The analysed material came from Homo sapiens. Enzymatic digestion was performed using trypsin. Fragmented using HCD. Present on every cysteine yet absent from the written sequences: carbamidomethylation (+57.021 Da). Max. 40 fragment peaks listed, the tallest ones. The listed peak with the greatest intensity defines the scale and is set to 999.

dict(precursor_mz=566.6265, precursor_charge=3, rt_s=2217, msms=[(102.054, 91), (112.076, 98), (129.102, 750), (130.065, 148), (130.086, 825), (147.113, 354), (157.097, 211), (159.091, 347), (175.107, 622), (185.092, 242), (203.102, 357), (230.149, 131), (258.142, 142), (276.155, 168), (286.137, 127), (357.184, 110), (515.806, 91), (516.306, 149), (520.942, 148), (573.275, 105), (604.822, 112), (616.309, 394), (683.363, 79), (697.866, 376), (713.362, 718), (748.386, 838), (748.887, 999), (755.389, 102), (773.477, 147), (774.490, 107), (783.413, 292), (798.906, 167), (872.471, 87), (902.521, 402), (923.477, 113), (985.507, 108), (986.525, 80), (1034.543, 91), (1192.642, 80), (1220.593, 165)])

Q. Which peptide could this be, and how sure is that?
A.
#1 TTTWERPLPPGWEK | 99%

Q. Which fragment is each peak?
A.
748.887	y12++ iso1
748.386	y12++
130.086	y1-NH3
129.102	y1-H2O
713.362	y6
175.107	a2
616.309	y5
697.866	y11++
203.102	b2
147.113	y1
159.091	imm(W)
185.092	b2-H2O
276.155	y2
798.906	y13++
258.142	y2-H2O
286.137	b3-H2O
604.822	y10++
357.184	y6++
985.507	b8
573.275	int. TWER
102.054	imm(E)

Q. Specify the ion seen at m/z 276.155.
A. The signal at m/z 276.155 corresponds to y2, namely the last 2 residues (EK), charge 1+.